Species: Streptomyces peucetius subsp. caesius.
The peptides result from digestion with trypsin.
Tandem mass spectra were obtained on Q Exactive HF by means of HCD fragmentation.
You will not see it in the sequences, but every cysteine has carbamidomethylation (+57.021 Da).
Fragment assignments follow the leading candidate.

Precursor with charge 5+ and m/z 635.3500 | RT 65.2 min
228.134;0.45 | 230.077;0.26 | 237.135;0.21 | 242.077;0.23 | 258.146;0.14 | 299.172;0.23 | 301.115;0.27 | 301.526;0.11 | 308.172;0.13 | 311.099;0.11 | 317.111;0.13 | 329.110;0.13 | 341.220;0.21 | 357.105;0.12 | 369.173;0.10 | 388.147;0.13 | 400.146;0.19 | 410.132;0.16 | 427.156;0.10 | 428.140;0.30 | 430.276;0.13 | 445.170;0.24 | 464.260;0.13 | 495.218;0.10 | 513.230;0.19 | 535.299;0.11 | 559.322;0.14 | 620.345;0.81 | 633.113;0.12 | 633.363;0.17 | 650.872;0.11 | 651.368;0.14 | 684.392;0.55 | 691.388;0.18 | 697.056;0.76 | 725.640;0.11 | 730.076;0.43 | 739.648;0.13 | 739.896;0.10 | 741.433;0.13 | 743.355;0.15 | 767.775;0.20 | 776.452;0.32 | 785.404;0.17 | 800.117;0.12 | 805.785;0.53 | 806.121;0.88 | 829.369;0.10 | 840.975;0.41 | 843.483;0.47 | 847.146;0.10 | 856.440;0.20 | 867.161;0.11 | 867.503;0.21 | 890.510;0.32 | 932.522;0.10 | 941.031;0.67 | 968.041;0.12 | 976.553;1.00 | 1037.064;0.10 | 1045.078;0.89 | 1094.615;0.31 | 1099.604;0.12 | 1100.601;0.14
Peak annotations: {"y4": 430.276, "y5": 559.322, "y9^2": 535.299, "y11^2": 620.345, "y12^2": 684.392, "y14^2": 776.452, "y15^2": 840.975, "y16^2": 890.510, "y17^2": 941.031, "y18^2": 976.553, "y18^3": 651.368, "y19^2": 1045.078, "y19^3": 697.056, "y20^2": 1094.615, "y20^3": 730.076, "y21^3": 767.775, "y22^3": 805.785, "y23^3": 843.483, "y24^3": 867.161, "b3": 258.146, "y17-NH3^2": 932.522, "y18-NH3^2": 968.041, "IN internal": 228.134, "DN internal": 230.077, "VH internal": 237.135, "NAI internal": 299.172, "DNA internal": 301.115, "VHA internal": 308.172, "SDN internal": 317.111, "INI internal": 341.220, "SDNA internal": 388.147, "NIVH internal": 464.260, "y22^3 M+1": 806.121}
Potential peptides:
1) SLGSDNAINIVHATVEALKGLQRPEEIAAR (almost certain, 99%)
Monoisotopic mass: 3171.7000 Da | Precursor mass error: +4.3 ppm | Cleavages seen: 17 of 29 | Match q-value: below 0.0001 | Neutral mass: 3171.714 Da | Residues the ladder does not order: S1-G3, S4-N6, A17-L18, G20-L21, Q22-E25, I27-R30